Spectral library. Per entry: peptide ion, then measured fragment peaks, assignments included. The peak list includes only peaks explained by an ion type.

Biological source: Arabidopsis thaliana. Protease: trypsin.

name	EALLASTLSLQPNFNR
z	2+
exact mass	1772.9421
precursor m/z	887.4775
201.086  28 b2
314.169  41 b3
647.325  100 y5
775.383  30 y6
975.500  89 y8
1276.664  81 y11
1347.704  77 y12
Confidence: 99%

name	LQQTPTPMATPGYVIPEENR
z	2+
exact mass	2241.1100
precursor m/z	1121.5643
175.119  3 y1
199.107  1 internal-TP
212.103  4 internal-QT-H2O
225.123  2 b2-NH3
230.113  7 internal-QT
242.150  12 b2
257.124  1 internal-QQ
289.161  4 y2
300.137  2 internal-PMA
340.162  1 internal-QQT-H2O
358.172  1 internal-QQT
370.208  10 b3
401.184  4 internal-TPMA
418.203  2 y3
428.211  2 internal-QTPT
453.243  5 b4-H2O
454.233  1 b4-NH3
471.255  15 b4
498.236  2 internal-PTPMA
530.295  1 internal-PGYVI
599.285  3 internal-PTPMAT
627.273  2 y5-NH3
644.299  64 y5
651.342  3 b6-H2O
669.355  4 b6
757.386  15 y6
787.386  11 y14(2+)
856.457  4 y7
877.433  4 y16-H2O(2+)
879.437  2 b8-H2O
886.437  14 y16(2+)
950.467  3 b9-H2O
968.483  5 b9
1019.518  2 y8
1051.521  5 b10-H2O
1069.535  8 b10
1076.539  3 y9
1112.550  5 parent-H2O(2+)
1173.587  61 y10
1274.636  20 y11
1345.676  16 y12
1476.721  3 y13
1485.729  4 b14
1573.765  61 y14
1598.818  8 b15
1674.817  7 y15
1753.848  3 y16-H2O
1771.864  100 y16
2000.971  4 y18
Confidence: 99%